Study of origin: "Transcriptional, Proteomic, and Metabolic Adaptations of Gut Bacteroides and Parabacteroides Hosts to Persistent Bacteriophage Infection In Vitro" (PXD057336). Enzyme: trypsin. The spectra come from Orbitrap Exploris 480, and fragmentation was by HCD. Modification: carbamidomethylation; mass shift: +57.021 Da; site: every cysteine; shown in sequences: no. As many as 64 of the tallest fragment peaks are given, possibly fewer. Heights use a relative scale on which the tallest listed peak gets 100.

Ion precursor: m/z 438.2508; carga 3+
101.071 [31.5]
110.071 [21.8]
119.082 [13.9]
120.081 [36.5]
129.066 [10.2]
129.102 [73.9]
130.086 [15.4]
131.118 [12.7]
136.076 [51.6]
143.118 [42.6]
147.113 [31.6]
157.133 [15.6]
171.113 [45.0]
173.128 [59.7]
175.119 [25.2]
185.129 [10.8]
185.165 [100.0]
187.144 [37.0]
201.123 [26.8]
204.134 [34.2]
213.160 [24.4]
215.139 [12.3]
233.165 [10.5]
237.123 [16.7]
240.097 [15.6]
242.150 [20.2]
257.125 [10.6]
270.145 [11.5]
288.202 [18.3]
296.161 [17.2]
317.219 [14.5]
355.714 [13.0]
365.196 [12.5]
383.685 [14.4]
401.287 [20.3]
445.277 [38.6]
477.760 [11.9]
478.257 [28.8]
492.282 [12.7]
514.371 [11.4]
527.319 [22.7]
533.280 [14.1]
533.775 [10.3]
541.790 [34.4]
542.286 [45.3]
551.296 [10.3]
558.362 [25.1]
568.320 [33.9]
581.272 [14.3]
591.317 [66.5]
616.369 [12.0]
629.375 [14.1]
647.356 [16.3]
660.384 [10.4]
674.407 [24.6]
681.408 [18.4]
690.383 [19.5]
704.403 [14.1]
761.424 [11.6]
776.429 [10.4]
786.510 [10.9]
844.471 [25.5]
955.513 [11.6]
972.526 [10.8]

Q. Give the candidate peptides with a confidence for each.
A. VLQQYINHIGK (confident)

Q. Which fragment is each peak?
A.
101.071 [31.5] imm Q
110.071 [21.8] imm H
119.082 [13.9] unassigned
120.081 [36.5] unassigned
129.066 [10.2] unassigned
129.102 [73.9] y1-H2O
130.086 [15.4] y1-NH3
131.118 [12.7] unassigned
136.076 [51.6] imm Y
143.118 [42.6] unassigned
147.113 [31.6] y1
157.133 [15.6] unassigned
171.113 [45.0] unassigned
173.128 [59.7] unassigned
175.119 [25.2] unassigned
185.129 [10.8] unassigned
185.165 [100.0] a2
187.144 [37.0] unassigned
201.123 [26.8] unassigned
204.134 [34.2] y2
213.160 [24.4] b2
215.139 [12.3] unassigned
233.165 [10.5] unassigned
237.123 [16.7] unassigned
240.097 [15.6] unassigned
242.150 [20.2] unassigned
257.125 [10.6] unassigned
270.145 [11.5] unassigned
288.202 [18.3] unassigned
296.161 [17.2] unassigned
317.219 [14.5] y3
355.714 [13.0] unassigned
365.196 [12.5] internal INH
383.685 [14.4] unassigned
401.287 [20.3] unassigned
445.277 [38.6] unassigned
477.760 [11.9] unassigned
478.257 [28.8] y8-NH3 2+
492.282 [12.7] unassigned
514.371 [11.4] unassigned
527.319 [22.7] unassigned
533.280 [14.1] unassigned
533.775 [10.3] unassigned
541.790 [34.4] unassigned
542.286 [45.3] y9-NH3 2+
551.296 [10.3] y5-NH3
558.362 [25.1] unassigned
568.320 [33.9] y5
581.272 [14.3] unassigned
591.317 [66.5] unassigned
616.369 [12.0] unassigned
629.375 [14.1] unassigned
647.356 [16.3] unassigned
660.384 [10.4] unassigned
674.407 [24.6] unassigned
681.408 [18.4] y6
690.383 [19.5] unassigned
704.403 [14.1] unassigned
761.424 [11.6] unassigned
776.429 [10.4] unassigned
786.510 [10.9] unassigned
844.471 [25.5] y7
955.513 [11.6] unassigned
972.526 [10.8] y8

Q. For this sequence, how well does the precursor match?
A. m/z (calc) = 438.2506; error = +0.5 ppm.

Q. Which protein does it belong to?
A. Ribosome maturation factor RimP (rimP, A0A3E4IQB2, Bacteroides intestinalis), residues 81 to 91.

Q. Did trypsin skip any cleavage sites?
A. None present.

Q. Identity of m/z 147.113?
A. m/z 147.113 is assigned as y1, that is, the last residue (K), charge 1+.